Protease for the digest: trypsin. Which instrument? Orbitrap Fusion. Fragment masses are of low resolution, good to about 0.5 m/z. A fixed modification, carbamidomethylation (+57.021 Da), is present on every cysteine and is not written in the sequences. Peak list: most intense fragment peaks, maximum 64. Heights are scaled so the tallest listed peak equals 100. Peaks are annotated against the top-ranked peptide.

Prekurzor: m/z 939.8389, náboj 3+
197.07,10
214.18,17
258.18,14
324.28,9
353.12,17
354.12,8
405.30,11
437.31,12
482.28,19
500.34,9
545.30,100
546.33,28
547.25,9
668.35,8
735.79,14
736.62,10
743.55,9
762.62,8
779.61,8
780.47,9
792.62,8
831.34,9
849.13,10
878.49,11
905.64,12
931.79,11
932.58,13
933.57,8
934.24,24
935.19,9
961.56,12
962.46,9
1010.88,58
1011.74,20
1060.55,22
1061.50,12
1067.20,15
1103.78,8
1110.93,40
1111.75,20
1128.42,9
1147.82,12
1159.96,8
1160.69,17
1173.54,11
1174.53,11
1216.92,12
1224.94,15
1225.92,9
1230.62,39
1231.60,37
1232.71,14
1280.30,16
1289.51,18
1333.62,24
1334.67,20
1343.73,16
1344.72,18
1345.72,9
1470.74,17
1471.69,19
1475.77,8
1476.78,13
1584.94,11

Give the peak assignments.
m/z 214.18: a2
m/z 353.12: b3-NH3
m/z 482.28: b4-NH3
m/z 545.30: y5
m/z 546.33: y5 isotope
m/z 668.35: b6-NH3
m/z 735.79: y14^2+
m/z 762.62: b14-H2O^2+
m/z 780.47: b7-H2O
m/z 792.62: y15^2+
m/z 849.13: y16^2+
m/z 878.49: b8-NH3
m/z 905.64: y17^2+
m/z 961.56: y9
m/z 962.46: y9 isotope
m/z 1010.88: y19^2+
m/z 1067.20: y20^2+
m/z 1110.93: y21^2+
m/z 1159.96: y22^2+
m/z 1224.94: y23^2+
m/z 1333.62: y13
m/z 1334.67: y13 isotope
m/z 1470.74: y14
m/z 1471.69: y14 isotope

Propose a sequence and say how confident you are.
  QLQEVSLPILILHGEADTVTDPSVSR (confident)

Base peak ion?
For m/z 545.30, the assignment is y5: the last 5 residues (PSVSR), charge 1+.

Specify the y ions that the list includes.
y5, y9, y13, y14, y15, y16, y17, y19, y20, y21, y22 and y23.

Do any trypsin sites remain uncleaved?
No missed cleavages.